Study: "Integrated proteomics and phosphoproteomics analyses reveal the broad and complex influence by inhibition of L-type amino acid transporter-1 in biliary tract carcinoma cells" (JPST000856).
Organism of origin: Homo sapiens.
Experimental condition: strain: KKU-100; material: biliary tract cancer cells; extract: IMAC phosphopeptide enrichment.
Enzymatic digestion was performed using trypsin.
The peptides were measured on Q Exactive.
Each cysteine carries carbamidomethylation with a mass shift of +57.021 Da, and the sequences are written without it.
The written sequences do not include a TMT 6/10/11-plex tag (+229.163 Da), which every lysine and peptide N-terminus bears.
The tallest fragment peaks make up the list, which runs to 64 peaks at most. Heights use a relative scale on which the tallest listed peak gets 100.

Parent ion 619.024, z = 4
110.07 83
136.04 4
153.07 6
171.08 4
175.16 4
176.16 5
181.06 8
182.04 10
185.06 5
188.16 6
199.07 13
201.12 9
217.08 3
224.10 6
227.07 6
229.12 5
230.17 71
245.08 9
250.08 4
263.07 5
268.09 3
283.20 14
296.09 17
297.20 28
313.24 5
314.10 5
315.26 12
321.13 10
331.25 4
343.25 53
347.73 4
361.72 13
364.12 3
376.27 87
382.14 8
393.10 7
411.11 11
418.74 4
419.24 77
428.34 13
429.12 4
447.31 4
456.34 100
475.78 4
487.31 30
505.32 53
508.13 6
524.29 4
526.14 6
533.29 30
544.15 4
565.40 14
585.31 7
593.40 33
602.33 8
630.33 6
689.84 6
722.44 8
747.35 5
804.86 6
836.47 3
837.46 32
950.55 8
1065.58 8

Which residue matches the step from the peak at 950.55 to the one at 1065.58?
They sit 115.03 apart, and that matches aspartate (D) (residue mass 115.03).

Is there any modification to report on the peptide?
Yes (phosphorylation on S9 and oxidation on M13).

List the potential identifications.
LLHEDLDES(+79.97)DDDM(+15.99)DEK
Est. probability: 0.99

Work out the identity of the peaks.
{"b2": 456.34, "y1": 376.27, "immonium H": 110.07, "b5²⁺": 419.24, "cleaved tag": 230.17, "y2": 505.32, "b1": 343.25, "b3": 593.40, "b5": 837.46, "b7²⁺": 533.29, "y2-H2O": 487.31, "b3²⁺": 297.20, "a3": 565.40, "b4²⁺": 361.72, "a2": 428.34, "a1": 315.26, "int(DL-CO)": 201.12, "int(ED)": 245.08, "b6": 950.55, "b7": 1065.58, "b4": 722.44, "int(HED)": 382.14, "y3-H2O": 602.33, "b12-H3PO4²⁺": 804.86, "b10-H3PO4²⁺": 689.84, "int(ED-H2O)": 227.07, "int(DL)": 229.12, "b11-H3PO4²⁺": 747.35, "int(DM(+15.99))": 263.07, "b7-H2O²⁺": 524.29, "b6²⁺": 475.78, "int(ED-CO)": 217.08, "int(HED-H2O)": 364.12}

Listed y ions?
y1 and y2.